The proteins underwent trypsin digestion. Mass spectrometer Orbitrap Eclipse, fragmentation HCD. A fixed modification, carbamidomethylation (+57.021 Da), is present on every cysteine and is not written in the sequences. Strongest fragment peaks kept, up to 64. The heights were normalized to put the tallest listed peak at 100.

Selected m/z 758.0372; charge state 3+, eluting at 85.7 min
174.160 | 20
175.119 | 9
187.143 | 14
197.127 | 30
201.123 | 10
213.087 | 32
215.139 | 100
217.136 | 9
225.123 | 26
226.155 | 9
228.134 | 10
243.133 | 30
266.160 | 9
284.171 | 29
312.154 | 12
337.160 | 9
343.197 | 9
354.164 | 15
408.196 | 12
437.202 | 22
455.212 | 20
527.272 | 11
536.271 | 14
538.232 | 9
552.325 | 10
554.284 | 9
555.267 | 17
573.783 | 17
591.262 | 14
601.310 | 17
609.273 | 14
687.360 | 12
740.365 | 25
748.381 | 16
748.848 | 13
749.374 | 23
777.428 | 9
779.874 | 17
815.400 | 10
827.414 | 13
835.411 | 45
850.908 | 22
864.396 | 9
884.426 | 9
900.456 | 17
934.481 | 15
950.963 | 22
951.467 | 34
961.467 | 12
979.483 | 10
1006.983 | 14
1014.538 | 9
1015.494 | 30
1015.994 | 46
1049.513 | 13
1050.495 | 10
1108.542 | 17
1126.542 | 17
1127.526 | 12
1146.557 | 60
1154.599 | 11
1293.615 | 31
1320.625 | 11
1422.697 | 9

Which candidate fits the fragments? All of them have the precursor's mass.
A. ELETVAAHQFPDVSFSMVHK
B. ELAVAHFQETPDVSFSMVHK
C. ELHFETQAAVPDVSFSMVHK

Answer: A

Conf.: 0.99
Fragment annotation: 201.12 int. TV, 213.09 int. PD, 215.14 a2, 225.12 b2-18, 243.13 b2, 266.16 y2-18, 284.17 y2, 312.15 int. PDV, 337.16 int. AHQ, 343.20 int. TVAA, 354.16 b3-18, 408.20 int. AAHQ, 455.21 b4-18, 554.28 b5-18, 555.27 b10-17^2, 573.78 y10^2, 601.31 y5, 748.38 y6, 779.87 y13^2, 815.40 y14^2, 835.41 y7, 850.91 y15^2, 900.46 y16^2, 934.48 y8, 950.96 y17^2, 951.47 y17^2 M+1, 961.47 b9-18, 979.48 b9, 1006.98 y18-17^2, 1015.49 y18^2, 1015.99 y18^2 M+1, 1049.51 y9, 1108.54 b10-18, 1126.54 b10, 1146.56 y10, 1293.62 y11, 1320.63 b12-18